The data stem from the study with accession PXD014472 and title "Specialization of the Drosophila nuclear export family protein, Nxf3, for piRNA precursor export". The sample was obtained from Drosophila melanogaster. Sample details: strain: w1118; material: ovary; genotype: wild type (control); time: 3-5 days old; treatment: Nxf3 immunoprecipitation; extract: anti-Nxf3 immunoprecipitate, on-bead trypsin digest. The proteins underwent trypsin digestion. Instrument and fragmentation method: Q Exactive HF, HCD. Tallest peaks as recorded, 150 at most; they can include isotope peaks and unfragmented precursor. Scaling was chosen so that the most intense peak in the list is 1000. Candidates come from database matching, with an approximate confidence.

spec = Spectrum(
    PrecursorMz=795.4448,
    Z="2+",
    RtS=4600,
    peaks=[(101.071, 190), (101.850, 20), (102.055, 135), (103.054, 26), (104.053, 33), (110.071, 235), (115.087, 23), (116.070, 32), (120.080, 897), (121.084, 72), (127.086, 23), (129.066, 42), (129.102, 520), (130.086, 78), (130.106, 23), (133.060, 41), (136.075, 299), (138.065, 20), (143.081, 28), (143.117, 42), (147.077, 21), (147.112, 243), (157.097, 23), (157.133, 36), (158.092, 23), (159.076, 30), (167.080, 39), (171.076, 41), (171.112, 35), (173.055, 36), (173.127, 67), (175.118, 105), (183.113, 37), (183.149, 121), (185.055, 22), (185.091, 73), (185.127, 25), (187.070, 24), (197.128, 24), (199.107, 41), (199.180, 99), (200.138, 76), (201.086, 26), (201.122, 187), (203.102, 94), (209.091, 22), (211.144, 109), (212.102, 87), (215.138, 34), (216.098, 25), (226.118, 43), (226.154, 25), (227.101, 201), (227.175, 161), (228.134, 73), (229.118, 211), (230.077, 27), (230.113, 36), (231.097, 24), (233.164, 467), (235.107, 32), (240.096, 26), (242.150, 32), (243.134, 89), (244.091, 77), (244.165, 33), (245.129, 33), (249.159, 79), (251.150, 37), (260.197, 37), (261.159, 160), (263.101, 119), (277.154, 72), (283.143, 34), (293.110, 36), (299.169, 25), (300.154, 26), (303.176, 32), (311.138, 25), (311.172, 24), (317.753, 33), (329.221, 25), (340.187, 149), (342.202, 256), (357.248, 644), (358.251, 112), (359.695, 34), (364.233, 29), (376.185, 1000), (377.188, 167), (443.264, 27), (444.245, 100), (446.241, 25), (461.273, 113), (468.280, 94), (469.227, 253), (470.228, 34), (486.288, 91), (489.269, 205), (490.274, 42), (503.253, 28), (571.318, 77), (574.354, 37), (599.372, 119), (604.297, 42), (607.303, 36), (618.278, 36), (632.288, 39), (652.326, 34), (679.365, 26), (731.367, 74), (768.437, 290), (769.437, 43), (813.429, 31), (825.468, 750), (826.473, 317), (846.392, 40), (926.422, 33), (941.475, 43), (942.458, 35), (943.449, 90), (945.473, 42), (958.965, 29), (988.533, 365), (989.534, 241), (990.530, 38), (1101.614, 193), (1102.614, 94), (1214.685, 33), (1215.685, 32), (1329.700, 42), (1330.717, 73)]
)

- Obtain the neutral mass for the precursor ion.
  The neutral mass is 1588.875 Da, from (m/z − 1.00728) × 2.

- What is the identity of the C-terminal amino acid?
  Lysine (K).

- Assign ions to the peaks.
  147.11: y_1+ +K; 260.20: y_2+ +L; 357.25: y_3+ +P; 486.29: y_4+ +E; 599.37: y_5+ +L; 825.47: y_7+ +PE; 988.53: y_8+ +Y; 1101.61: y_9+ +L; 1214.69: y_10+ +L; 261.16: b_2+ +LF; 376.19: b_3+ +D; 489.27: b_4+ +L; 129.10: y_1-H2O+; 130.09: y_1-NH3+; 468.28: y_4-H2O+; 233.16: a_2+; 461.27: a_4+; 183.15: internal PL-CO; 199.11: internal PE-CO; 199.18: internal LL-CO; 201.12: internal DL-CO; 209.09: internal PE-H2O; 211.14: internal PL; 215.14: internal EL-CO; 227.10: internal PE; 227.18: internal LL; 229.12: internal DL; 235.11: internal FD-CO; 243.13: internal EL; 249.16: internal LY-CO; 263.10: internal FD; 277.15: internal LY; 340.19: internal PEL; 342.20: internal DLL; 469.23: internal PELE; 679.37: internal PELEPL; 102.06: imm(E); 120.08: imm(F); 136.08: imm(Y); 121.08: imm(F) 13C; 130.11: y_1-H2O+ 13C; 358.25: y_3+ 13C; 377.19: b_3+ 13C; 470.23: internal PELE 13C; 490.27: b_4+ 13C; 826.47: y_7+ 13C; 989.53: y_8+ 13C; 990.53: y_8+ 13C2; 1102.61: y_9+ 13C; 1215.69: y_10+ 13C

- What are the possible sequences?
  1. LFDLLYPELEPLK	0.99

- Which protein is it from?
  Mediator of RNA polymerase II transcription subunit 23 (MED23, Q9W1X7), residues 405 to 417.